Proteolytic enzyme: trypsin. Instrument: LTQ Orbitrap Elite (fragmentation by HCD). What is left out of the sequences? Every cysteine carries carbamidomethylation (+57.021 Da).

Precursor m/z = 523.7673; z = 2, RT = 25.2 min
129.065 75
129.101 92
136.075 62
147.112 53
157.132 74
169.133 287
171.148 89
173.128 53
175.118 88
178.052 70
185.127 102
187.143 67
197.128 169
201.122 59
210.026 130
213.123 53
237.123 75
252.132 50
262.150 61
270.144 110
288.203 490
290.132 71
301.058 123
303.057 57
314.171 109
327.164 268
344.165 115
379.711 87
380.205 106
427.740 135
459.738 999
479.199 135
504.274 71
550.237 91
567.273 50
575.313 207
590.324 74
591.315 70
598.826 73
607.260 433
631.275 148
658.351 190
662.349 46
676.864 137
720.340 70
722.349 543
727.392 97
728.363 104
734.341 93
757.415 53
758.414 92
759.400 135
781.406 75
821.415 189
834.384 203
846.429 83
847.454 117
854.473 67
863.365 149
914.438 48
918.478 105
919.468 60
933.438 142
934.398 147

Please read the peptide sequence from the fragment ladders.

Neutral mass 1045.520 Da (precursor m/z 523.7673, 2+).

The y ladder begins at 19.018 (water plus a proton) and is read from the C-terminus:
y1 175.118: +156.100 = R
y2 288.203: +113.085 = L/I
y4 504.274: +216.071 = perhaps D + T, or E + S (order unknown)
y5 575.313: +71.039 = A
y6 722.349: +147.036 = M(+15.99)
y7 821.415: +99.066 = V
y8 918.478: +97.063 = P
Delta mass, final y ion to intact peptide (MH+): 128.05 = perhaps Q, or A + G (order unknown)

These steps get as far as <gap 128.05>PVM[+15.9949]A<gap 216.071>LR, leaving the gaps open. Each L may be isoleucine.

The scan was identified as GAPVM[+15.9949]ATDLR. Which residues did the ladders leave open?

GA accounts for the 128.05 gap (calc. 128.059).
TD accounts for the 216.071 gap (calc. 216.075).
The whole peptide comes to 1045.523 Da, against 1045.520 measured.

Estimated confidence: 99%
Fragment annotation: 459.74 [y(8)++] | 722.35 [y(6)] | 288.20 [y(2)] | 575.31 [y(5)] | 658.35 [y(6)-CH4SO] | 821.42 [y(7)] | 631.28 [int(PVM[+15.9949]ATD)] | 427.74 [y(8)-CH4SO++] | 344.17 [int(PVM[+15.9949])] | 918.48 [y(8)] | 175.12 [y(1)] | 129.07 [b(2)] | 504.27 [y(4)] | 854.47 [y(8)-CH4SO] | 757.42 [y(7)-CH4SO]